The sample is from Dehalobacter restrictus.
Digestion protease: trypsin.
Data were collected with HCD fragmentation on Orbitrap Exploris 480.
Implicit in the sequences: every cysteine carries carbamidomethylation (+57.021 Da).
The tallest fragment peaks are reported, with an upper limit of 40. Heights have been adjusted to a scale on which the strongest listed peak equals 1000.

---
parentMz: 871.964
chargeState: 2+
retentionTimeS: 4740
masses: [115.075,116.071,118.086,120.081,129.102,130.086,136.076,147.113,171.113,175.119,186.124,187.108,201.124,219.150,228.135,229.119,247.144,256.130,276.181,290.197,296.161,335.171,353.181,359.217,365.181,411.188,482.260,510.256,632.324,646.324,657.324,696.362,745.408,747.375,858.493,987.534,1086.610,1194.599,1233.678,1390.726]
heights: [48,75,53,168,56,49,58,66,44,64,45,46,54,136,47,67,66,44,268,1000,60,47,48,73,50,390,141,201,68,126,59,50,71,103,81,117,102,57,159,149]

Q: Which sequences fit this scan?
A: {"(-17.03)-QALDVFVELLDQLEK": 0.99}

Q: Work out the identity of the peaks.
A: 411.188 is b(4), 510.256 is b(5), 120.081 is F immonium, 1233.678 is y(10), 482.260 is a(5), 987.534 is y(8), 1086.610 is y(9), 858.493 is y(7), 745.408 is y(6), 632.324 is y(5), 147.113 is y(1), 296.161 is b(3), 657.324 is b(6), 129.102 is y(1)-H2O, 130.086 is y(1)-NH3

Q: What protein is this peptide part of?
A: Oligopeptidase F (pepF, A0A857DHE3), residues 581 to 595.

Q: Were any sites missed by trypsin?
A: Missed sites: 0.

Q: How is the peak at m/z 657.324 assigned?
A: The peak at m/z 657.324 is b(6): the first 6 residues (QALDVF), charge 1+.